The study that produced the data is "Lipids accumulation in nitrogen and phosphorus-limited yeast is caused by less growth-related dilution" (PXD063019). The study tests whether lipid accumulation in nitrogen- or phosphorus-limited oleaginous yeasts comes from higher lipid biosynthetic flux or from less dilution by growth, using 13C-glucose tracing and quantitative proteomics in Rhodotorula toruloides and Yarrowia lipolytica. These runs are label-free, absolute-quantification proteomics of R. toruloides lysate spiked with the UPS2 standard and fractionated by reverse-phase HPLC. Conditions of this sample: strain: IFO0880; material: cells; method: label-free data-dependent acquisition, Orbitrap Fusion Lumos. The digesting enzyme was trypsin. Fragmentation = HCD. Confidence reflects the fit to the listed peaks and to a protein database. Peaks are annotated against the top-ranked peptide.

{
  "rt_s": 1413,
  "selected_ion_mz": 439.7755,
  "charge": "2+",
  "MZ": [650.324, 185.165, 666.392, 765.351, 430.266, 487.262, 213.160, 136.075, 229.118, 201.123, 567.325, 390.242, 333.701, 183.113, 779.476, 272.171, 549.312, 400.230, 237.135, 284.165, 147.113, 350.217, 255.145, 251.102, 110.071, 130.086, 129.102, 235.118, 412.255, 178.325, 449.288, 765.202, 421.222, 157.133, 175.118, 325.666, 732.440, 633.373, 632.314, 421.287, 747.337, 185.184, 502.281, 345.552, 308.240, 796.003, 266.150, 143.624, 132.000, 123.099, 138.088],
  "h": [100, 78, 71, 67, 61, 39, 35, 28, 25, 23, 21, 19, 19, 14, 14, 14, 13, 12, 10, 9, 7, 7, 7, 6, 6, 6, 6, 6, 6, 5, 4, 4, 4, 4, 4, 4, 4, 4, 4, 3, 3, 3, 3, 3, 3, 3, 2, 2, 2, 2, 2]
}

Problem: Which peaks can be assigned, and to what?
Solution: 147.113 y1 +K, 430.266 y4 +PSV, 567.325 y5 +H, 284.165 y5 2+, 666.392 y6 +V, 333.701 y6 2+, 779.476 y7 +I, 390.242 y7 2+, 213.160 b2 +VI, 449.288 b4 +VH, 633.373 b6 +PS, 732.440 b7 +V, 129.102 y1-H2O, 130.086 y1-NH3, 412.255 y4-H2O, 549.312 y5-H2O, 185.165 a2, 235.118 int(HP), 237.135 int(VH), 350.217 int(IVH), 421.222 int(VHPS), 110.071 immonium H

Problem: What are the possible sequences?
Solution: VIVHPSVK - 0.99
Another precursor seems to contribute: LDYSQPR [z=2] - 175.118 y1, 229.118 b2, 272.171 y2, 400.230 y3, 487.262 y4, 650.324 y5, 765.351 y6